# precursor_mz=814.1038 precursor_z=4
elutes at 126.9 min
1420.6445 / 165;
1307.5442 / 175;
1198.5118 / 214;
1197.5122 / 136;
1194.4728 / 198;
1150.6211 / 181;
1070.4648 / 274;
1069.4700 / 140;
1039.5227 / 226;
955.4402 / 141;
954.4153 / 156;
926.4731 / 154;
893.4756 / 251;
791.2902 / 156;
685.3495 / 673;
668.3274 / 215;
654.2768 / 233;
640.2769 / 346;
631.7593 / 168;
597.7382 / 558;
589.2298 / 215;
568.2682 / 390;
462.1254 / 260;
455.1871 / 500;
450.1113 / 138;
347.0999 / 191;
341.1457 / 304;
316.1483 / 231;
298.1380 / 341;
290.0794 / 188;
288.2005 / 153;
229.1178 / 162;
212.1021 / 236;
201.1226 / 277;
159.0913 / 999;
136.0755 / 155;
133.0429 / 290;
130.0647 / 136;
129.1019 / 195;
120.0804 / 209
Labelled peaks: 685.3495 is y6, 290.0794 is b2, 450.1113 is b3, 1194.4728 is b11, 597.7382 is b11^2+, 1307.5442 is b12, 654.2768 is b12^2+, 1420.6445 is b13, 668.3274 is y6-NH3, 589.2298 is b11-NH3^2+, 133.0429 is a1, 201.1226 is int(DL-CO), 212.1021 is int(PN), 229.1178 is int(DL), 341.1457 is int(PNE), 347.0999 is int(C(+57.02)GE), 455.1871 is int(PNEN), 462.1254 is int(C(+57.02)GED), 568.2682 is int(PNENL), 136.0755 is imm(Y), 159.0913 is imm(W)
Suggested sequence: C(+57.02)EC(+57.02)KPGYAGNGIIC(+57.02)GEDTDLDGWPNENLV
Confidence: weak
Next best: none
Observed mass: 3252.386 Da

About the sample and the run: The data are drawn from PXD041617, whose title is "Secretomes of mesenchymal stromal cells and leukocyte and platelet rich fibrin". Sample from Homo sapiens. Digestion protease: trypsin. Fragment spectra were generated by HCD and measured on LTQ Orbitrap Elite.